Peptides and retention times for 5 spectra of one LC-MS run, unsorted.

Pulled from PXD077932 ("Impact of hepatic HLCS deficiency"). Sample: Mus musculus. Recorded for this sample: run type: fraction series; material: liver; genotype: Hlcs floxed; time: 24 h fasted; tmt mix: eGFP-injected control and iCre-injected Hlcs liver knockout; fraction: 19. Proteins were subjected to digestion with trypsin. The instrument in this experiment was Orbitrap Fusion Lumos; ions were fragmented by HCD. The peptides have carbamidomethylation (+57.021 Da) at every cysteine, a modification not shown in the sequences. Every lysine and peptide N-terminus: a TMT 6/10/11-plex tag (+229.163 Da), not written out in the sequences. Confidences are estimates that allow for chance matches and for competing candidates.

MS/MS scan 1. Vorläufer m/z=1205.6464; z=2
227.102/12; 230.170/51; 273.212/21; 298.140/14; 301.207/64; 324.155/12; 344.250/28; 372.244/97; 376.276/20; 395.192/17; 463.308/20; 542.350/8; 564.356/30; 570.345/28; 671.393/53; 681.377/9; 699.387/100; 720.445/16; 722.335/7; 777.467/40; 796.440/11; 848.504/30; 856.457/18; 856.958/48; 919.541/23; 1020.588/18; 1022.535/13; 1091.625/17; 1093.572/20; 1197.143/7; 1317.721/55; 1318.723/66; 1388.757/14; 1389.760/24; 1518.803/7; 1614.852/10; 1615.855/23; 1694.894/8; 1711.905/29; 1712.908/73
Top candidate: AAPTEPPEAPEATAAGGVTSK
Probability correct: 99%
Peak labels: internal EP 227.102, cleaved tag 230.170, a1 273.212, internal PEA 298.140, b1 301.207, internal EPP 324.155, a2 344.250, b2 372.244, y1 376.276, internal PPEA 395.192, y2 463.308, a4 542.350, y3 564.356, b4 570.345, a5 671.393, b5-H2O 681.377, b5 699.387, y5 720.445, y6 777.467, b6 796.440, y7 848.504, y16²⁺ 856.457, y8 919.541, y9 1020.588, b8 1022.535, y10 1091.625, b9 1093.572, precursor-NH3²⁺ 1197.143, y12 1317.721, y12 isotope 1318.723, y13 1388.757, y13 isotope 1389.760, y15 1614.852, y16-NH3 1694.894, y16 1711.905
Retention time: 47.3 min

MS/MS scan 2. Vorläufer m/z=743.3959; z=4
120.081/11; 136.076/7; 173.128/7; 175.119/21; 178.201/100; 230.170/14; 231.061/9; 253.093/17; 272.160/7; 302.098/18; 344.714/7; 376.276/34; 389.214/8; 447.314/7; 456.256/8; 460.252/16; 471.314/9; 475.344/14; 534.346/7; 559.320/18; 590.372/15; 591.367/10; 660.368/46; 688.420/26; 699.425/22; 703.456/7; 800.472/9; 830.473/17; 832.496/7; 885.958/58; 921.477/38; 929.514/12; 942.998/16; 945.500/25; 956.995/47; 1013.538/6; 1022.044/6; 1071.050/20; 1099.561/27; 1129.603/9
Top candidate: GLALDTEAELERQDAALDGITVAVDR
Probability correct: 99%
Peak labels: y1 175.119, cleaved tag 230.170, internal GIT 272.160, y3 389.214, y4 460.252, b3 471.314, y5 559.320, y6 660.368, b5 699.425, b6 800.472, y8 830.473, b14²⁺ 885.958, b15²⁺ 921.477, b7 929.514, y9 945.500, b16²⁺ 956.995, b17²⁺ 1013.538, b18²⁺ 1071.050, b19²⁺ 1099.561, b9 1129.603
Retention time: 69.1 min

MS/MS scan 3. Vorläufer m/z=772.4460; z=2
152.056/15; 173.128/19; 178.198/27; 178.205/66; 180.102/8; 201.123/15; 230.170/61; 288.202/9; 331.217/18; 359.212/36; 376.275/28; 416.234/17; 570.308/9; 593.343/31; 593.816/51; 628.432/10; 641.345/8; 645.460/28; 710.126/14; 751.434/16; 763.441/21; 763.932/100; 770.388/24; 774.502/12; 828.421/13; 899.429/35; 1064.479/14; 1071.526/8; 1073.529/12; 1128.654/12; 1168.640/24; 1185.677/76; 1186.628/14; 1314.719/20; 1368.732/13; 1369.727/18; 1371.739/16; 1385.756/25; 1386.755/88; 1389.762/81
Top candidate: EGPGAEELRK
Probability correct: 99%
Peak labels: cleaved tag 230.170, a1 331.217, b1 359.212, y1 376.275, b2 416.234, b4 570.308, y9²⁺ 593.343, y3-NH3 628.432, b5 641.345, y3 645.460, precursor-H2O²⁺ 763.441, precursor-NH3²⁺ 763.932, b6 770.388, y4 774.502, b7 899.429, y8 1128.654, y9-NH3 1168.640, y9 1185.677
Retention time: 34.3 min

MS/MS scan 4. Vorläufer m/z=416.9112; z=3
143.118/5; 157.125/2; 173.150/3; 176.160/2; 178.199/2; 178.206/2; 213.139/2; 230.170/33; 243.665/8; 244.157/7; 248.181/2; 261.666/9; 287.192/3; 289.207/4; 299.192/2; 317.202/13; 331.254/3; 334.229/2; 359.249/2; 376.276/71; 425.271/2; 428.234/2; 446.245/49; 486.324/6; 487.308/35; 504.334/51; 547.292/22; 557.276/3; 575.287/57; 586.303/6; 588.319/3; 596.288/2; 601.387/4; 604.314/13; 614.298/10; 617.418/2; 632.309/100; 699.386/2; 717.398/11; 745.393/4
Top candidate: SEEGLQK
Probability correct: 99%
Peak labels: cleaved tag 230.170, y2-NH3²⁺ 244.157, a1 289.207, b1 317.202, y1-NH3 359.249, y1 376.276, b2-H2O 428.234, b2 446.245, y2-H2O 486.324, y2-NH3 487.308, y2 504.334, a3 547.292, b3-H2O 557.276, b3 575.287, a4 604.314, b4-H2O 614.298, y3 617.418, b4 632.309, a5 717.398, b5 745.393
Retention time: 31.8 min

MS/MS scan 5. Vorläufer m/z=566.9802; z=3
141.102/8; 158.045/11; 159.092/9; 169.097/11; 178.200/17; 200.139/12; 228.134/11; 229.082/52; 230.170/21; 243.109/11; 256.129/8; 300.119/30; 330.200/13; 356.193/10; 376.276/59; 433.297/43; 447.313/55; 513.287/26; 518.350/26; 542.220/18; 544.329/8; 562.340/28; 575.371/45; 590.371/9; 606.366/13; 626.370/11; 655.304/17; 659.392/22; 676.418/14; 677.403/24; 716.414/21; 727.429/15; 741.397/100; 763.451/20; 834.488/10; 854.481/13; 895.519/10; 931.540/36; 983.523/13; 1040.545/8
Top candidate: GPEIDIEGPEGK
Probability correct: 99%
Peak labels: cleaved tag 230.170, y4²⁺ 330.200, y1 376.276, y2 433.297, b3 513.287, y3-H2O 544.329, y3 562.340, b4 626.370, y4 659.392, y5 716.414, b5 741.397, b6 854.481, b7 983.523, b8 1040.545
Retention time: 55.4 min